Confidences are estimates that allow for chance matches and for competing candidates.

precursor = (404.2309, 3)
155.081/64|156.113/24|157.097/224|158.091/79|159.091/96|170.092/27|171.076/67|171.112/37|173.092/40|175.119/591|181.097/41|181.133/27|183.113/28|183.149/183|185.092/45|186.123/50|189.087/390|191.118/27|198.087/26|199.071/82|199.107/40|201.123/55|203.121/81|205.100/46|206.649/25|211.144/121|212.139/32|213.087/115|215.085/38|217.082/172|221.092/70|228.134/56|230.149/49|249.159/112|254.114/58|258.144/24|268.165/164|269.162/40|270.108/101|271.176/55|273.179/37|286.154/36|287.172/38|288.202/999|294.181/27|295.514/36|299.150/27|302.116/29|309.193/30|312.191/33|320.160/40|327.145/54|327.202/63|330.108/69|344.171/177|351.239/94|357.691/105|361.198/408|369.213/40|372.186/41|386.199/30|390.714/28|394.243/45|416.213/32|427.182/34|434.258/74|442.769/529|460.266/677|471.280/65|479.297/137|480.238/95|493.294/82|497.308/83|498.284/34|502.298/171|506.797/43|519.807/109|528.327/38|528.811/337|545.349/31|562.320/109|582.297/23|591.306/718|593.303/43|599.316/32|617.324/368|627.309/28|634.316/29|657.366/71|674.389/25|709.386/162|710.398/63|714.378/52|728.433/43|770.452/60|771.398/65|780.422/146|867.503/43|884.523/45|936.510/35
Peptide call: KTPLGPDVDLR (confidence 99%)
Elemental formula: C53H91N15O17
Theoretical neutral mass: 1209.6717 Da
Error: -0.7 ppm
Backbone bonds with an ion: 8 of 10
Protein match: ATP-dependent zinc metalloprotease FtsH (ftsH, Q5LNU8)
Organism: Ruegeria pomeroyi
Neutral mass: 1209.671 Da
Marked peaks: 158.091: y1-NH3 | 175.119: y1 | 212.139: b2-H2O | 230.149: b2 | 249.159: b5^2+ | 268.165: int. PLG | 270.108: int. GPD | 271.176: y2-NH3 | 288.202: y2 | 294.181: int. TPL-H2O | 309.193: b3-H2O | 312.191: int. TPL | 327.202: b3 | 357.691: y6^2+ | 369.213: int. TPLG | 386.199: y7^2+ | 427.182: int. PDVD | 479.297: b5-H2O | 497.308: b5 | 502.298: y4 | 599.316: y5-H2O | 617.324: y5 | 709.386: b7 | 714.378: y6 | 771.398: y7

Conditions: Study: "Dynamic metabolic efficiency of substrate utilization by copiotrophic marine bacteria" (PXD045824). The study covers Alteromonas macleodii and Ruegeria pomeroyi DSS-3. Sample details: strain: DSS-3; material: cells; medium: acetate. The protease used was trypsin. Instrument = Orbitrap Fusion.